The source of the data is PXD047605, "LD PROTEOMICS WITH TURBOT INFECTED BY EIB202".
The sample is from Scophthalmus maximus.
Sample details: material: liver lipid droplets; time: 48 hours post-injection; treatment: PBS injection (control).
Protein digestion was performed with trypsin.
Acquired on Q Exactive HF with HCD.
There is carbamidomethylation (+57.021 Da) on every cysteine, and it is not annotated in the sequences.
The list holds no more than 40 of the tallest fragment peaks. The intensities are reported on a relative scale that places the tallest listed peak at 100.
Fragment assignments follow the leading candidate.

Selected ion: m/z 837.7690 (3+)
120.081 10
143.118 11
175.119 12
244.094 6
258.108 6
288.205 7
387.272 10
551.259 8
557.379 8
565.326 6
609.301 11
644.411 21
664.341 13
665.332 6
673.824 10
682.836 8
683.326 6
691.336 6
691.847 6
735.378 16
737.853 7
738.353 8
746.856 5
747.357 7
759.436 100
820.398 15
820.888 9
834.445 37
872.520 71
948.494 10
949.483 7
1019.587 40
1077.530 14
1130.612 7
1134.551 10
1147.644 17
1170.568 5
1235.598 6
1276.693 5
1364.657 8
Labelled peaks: y1 at 175.119, y2 at 288.205, y3 at 387.272, y5 at 557.379, y6 at 644.411, y7 at 759.436, y8 at 872.520, y9 at 1019.587, y10 at 1147.644, y11 at 1276.693, b5 at 551.259, b6 at 664.341, b7 at 735.378, b8 at 834.445, b9 at 948.494, b10 at 1077.530, b11 at 1134.551, b12 at 1235.598, b13 at 1364.657, b13²⁺ at 682.836, b14²⁺ at 746.856, b15²⁺ at 820.398, y10-NH3 at 1130.612, y10-H2O²⁺ at 565.326, b12-H2O²⁺ at 609.301, b13-H2O²⁺ at 673.824, b14-H2O²⁺ at 737.853, b14-NH3²⁺ at 738.353, a2 at 143.118, internal-NE at 244.094, internal-EQ at 258.108, imm(F) at 120.081, b14²⁺ 13C at 747.357
ID: LGEHNIAVNEGTEQFIN(deam)SAVVIR
ID confidence: 0.99
PTMs: deamidation on N17; Formula: C109H175N31O37; Explained intensity: 92%; Measured neutral mass: 2510.285 Da; Residues whose order the peaks leave open: L1-N5, A19-V20